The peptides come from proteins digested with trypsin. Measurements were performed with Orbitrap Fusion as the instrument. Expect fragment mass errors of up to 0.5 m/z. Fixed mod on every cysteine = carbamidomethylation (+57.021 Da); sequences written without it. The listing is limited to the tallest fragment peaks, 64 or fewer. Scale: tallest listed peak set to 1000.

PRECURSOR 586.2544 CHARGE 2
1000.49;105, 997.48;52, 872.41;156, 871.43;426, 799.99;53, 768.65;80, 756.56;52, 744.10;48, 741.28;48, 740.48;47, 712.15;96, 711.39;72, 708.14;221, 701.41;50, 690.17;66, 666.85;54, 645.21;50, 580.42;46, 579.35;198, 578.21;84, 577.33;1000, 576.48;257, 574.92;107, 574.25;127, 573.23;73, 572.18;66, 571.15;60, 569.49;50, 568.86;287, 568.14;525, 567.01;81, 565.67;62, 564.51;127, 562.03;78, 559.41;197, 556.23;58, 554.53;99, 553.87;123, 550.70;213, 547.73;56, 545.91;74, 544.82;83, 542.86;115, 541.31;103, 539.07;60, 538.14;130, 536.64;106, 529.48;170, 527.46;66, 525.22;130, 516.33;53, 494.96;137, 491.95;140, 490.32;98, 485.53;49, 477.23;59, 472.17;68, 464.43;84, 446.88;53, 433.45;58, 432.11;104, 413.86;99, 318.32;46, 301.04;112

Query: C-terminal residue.
R (arginine).

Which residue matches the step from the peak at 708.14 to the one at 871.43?
For a gap of 163.29, the match is tyrosine (Y), with residue mass 163.06.

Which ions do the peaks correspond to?
432.11 -> y3 | 579.35 -> y4 | 708.14 -> y5 | 871.43 -> y6 | 1000.49 -> y7 | 529.48 -> y8^2+ | 301.04 -> b3 | 997.48 -> b8 | 577.33 -> parent-18^2+ | 580.42 -> y4 iso1 | 872.41 -> y6 iso1

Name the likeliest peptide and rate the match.
NGEYEFQER [0.99]